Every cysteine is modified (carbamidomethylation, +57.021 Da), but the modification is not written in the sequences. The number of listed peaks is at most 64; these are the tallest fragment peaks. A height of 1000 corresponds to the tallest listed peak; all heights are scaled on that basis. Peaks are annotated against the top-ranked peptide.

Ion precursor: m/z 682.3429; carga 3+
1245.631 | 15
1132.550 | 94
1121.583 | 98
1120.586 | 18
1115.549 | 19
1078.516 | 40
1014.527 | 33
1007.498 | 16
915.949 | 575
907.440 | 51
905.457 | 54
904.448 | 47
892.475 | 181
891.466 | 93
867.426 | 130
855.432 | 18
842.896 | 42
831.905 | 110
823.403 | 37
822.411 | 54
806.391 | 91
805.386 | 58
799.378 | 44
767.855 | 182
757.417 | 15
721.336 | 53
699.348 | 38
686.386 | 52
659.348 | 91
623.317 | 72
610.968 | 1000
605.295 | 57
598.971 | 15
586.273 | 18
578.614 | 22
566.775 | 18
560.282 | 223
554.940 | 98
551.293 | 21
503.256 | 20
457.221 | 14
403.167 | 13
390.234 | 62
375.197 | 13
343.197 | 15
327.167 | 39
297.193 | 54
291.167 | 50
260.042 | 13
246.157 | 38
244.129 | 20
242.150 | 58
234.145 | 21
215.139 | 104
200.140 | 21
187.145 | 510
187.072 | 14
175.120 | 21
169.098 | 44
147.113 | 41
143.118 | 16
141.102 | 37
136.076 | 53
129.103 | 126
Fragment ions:
* 129.103 = y1-H2O
* 147.113 = y1
* 187.145 = a2
* 215.139 = b2
* 234.145 = y2
* 244.129 = internal VGS
* 291.167 = y3
* 297.193 = internal PAK
* 390.234 = y4
* 403.167 = internal CEL
* 457.221 = internal PAKC
* 566.775 = y10^2
* 578.614 = y15^3
* 610.968 = y16^3
* 623.317 = y11^2
* 699.348 = internal PAKCEL
* 767.855 = y13^2
* 831.905 = y14^2
* 867.426 = y15^2
* 904.448 = y8
* 905.457 = y8 13C
* 907.440 = y16-NH3^2
* 915.949 = y16^2
* 1132.550 = y10
* 1245.631 = y11
Proposed sequence: TLPAKCELPMRDNEVGSK
Confidence in the match: 99%
Runners-up: none found
PTMs: only the fixed ones
Calculated monoisotopic mass: 2044.0081 Da
Error: -0.6 ppm
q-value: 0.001
Residues the ladder does not order: T1-L2, C6-E7, P9-M10, R11-E14

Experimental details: For digestion, trypsin was used. The fragmentation method was HCD, and the measurements were made on Q Exactive.